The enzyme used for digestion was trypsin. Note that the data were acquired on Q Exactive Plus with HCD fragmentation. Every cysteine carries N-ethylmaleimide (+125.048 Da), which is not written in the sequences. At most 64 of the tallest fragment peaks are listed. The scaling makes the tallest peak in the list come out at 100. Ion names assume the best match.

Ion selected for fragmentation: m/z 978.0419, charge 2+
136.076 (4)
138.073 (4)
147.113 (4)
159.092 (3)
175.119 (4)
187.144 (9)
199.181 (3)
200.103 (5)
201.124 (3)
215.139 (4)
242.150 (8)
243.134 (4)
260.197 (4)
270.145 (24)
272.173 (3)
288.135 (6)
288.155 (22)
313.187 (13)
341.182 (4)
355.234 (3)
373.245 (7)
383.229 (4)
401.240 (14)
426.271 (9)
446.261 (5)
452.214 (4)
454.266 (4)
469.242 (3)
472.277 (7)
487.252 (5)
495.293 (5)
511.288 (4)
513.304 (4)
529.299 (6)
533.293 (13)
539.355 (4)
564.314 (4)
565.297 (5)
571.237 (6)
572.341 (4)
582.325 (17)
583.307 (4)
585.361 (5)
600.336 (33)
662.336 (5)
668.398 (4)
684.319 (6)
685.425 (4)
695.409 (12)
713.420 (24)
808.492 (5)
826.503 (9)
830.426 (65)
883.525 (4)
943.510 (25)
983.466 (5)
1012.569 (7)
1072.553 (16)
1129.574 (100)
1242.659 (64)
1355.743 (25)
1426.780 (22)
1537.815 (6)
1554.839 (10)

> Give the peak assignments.
y1: 147.113
QA internal: 200.103
SL internal: 201.124
EL-CO internal: 215.139
IQ internal: 242.150
EL internal: 243.134
y2: 260.197
b3-H2O: 270.145
b3: 288.155
IQA internal: 313.187
LIQ internal: 355.234
a4: 373.245
b4-H2O: 383.229
b4: 401.240
LIQA internal: 426.271
y4: 446.261
b5-H2O: 511.288
b5: 529.299
y5: 533.293
PAESGE internal: 571.237
a6: 572.341
b6-H2O: 582.325
b6-NH3: 583.307
b6: 600.336
y6: 662.336
a7: 685.425
b7-H2O: 695.409
b7: 713.420
b8-H2O: 808.492
b8: 826.503
y8: 830.426
b9: 883.525
y9: 943.510
b10: 1012.569
y10: 1072.553
y11: 1129.574
y12: 1242.659
y13: 1355.743
y14: 1426.780
y15-NH3: 1537.815
y15: 1554.839

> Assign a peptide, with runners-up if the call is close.
SSLIQAILGELPAESGEIK
How sure: high